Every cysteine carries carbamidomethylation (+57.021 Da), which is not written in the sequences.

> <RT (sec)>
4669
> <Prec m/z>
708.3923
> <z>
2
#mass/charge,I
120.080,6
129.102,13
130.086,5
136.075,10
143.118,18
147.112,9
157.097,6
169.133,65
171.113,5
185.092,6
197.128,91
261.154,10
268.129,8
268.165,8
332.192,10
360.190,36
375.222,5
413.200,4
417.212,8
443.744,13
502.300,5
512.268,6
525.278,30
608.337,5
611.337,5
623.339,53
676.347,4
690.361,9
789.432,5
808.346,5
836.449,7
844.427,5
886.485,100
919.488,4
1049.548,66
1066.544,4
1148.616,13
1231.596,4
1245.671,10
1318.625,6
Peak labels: 147.11 y(1), 375.22 y(3), 690.36 y(6), 789.43 y(7), 886.49 y(8), 443.74 y(8)²⁺, 1049.55 y(9), 525.28 y(9)²⁺, 1148.62 y(10), 1245.67 y(11), 623.34 y(11)²⁺, 171.11 b(2), 268.17 b(3), 129.10 y(1)-H2O, 130.09 y(1)-NH3, 143.12 a(2), 169.13 internal PV-CO, 197.13 internal PV, 360.19 internal PVY, 413.20 internal PVSE, 512.27 internal PVSEV, 611.34 internal PVSEVV, 136.08 imm. Y
Leading candidate: GIPVYPVSEVVEK
Estimated probability: 0.99
Theoretical neutral mass: 1414.7708 Da
Matched intensity: 85%
Bond coverage: 8 of 12
Residues whose order the peaks leave open: G1-I2, S8-V10, V11-E12

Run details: Sample: Marchantia polymorpha. The sample: run type: fraction series; material: thallus with rhizoids; pooled conditions: Tak-1, Tak-2, Mpfer-1, Mpmri-1; extract: strong cation exchange fractionation; fraction: SCX fraction 5. The digest was prepared with trypsin. The spectra come from Q Exactive Plus, and fragmentation was by HCD.